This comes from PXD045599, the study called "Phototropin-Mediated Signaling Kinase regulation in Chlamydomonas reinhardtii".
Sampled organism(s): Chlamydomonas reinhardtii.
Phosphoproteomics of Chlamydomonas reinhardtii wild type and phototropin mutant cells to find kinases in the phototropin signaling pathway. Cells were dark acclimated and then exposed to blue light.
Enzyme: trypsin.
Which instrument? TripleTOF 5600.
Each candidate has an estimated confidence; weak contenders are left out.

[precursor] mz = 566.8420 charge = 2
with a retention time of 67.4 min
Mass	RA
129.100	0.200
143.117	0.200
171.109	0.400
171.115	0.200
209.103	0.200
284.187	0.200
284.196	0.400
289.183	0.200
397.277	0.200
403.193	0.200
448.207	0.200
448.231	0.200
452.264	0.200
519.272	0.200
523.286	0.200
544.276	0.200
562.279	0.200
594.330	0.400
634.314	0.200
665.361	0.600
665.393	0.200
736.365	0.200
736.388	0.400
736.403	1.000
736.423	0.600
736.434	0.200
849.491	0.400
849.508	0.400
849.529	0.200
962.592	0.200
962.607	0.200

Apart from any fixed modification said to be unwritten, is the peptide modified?
No, none.

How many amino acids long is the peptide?
It contains 12 residues.

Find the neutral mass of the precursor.
Computed: 1131.669 Da. Method: (m/z − 1.00728) × 2.

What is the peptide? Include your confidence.
AVLLAAAAYAAK
Confidence: 99%
Also possible: -

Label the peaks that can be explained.
143.117 is a2, 171.115 is b2, 284.196 is b3, 289.183 is y3, 397.277 is b4, 523.286 is y5, 594.330 is y6, 665.361 is y7, 736.403 is y8, 849.491 is y9

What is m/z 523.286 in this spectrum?
m/z: 523.286 | Ion: y5 | Description: the last 5 residues (AYAAK), charge 1+

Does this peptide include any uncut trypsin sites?
None were missed.